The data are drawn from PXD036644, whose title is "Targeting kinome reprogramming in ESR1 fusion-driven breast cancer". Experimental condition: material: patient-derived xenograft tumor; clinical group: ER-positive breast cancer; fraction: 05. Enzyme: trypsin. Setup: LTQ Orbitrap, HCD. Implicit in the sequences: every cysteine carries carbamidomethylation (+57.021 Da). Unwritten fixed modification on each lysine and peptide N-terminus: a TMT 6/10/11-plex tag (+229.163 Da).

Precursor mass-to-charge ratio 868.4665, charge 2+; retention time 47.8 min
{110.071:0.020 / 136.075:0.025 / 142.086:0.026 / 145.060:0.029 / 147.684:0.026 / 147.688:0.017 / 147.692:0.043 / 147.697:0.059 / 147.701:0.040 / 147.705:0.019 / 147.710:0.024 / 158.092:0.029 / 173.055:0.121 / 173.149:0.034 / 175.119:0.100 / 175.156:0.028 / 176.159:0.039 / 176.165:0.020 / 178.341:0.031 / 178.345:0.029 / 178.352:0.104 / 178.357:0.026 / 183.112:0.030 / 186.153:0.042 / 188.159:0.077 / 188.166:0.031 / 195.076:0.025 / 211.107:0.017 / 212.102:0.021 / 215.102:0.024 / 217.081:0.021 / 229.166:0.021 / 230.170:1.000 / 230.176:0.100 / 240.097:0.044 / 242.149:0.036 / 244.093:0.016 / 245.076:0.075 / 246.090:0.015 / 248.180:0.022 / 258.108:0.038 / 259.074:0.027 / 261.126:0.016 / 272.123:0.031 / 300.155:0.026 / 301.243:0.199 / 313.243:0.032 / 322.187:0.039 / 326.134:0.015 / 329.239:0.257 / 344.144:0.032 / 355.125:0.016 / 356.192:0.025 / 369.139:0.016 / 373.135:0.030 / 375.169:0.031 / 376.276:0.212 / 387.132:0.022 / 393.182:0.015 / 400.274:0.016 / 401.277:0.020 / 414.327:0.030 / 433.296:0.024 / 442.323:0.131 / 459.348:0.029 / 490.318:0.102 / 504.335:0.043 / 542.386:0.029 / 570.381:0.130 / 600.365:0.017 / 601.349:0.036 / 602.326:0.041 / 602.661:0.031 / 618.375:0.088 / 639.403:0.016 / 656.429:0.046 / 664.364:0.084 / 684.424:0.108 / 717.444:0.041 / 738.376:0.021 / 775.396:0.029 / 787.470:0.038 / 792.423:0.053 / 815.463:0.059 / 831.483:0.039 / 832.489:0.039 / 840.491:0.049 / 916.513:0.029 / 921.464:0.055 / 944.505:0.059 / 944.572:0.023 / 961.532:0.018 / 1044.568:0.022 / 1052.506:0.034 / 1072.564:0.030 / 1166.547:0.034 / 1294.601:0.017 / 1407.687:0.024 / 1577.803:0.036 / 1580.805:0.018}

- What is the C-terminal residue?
  The residue is lysine (K).

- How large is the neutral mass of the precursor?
  1734.918 Da; that is (m/z − 1.00728) times 2.

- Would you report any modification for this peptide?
  None to report.

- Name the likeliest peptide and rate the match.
  VLQNMEQCQK
Posterior probability: 0.99

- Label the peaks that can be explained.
  376.276 y1, 504.335 y2, 664.364 y3, 792.423 y4, 921.464 y5, 1052.506 y6, 1166.547 y7, 1294.601 y8, 1407.687 y9, 329.239 b1, 442.323 b2, 570.381 b3, 684.424 b4, 815.463 b5, 944.505 b6, 1072.564 b7, 775.396 y4-NH3, 301.243 a1, 414.327 a2, 542.386 a3, 656.429 a4, 787.470 a5, 916.513 a6, 1044.568 a7, 356.192 internal LQN, 230.170 whole tag

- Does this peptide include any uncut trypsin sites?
  Count: 0.

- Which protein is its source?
  Protein SAAL1 (SAAL1, Q96ER3, Homo sapiens), residues 359 to 368.

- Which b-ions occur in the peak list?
  b1, b2, b3, b4, b5, b6 and b7.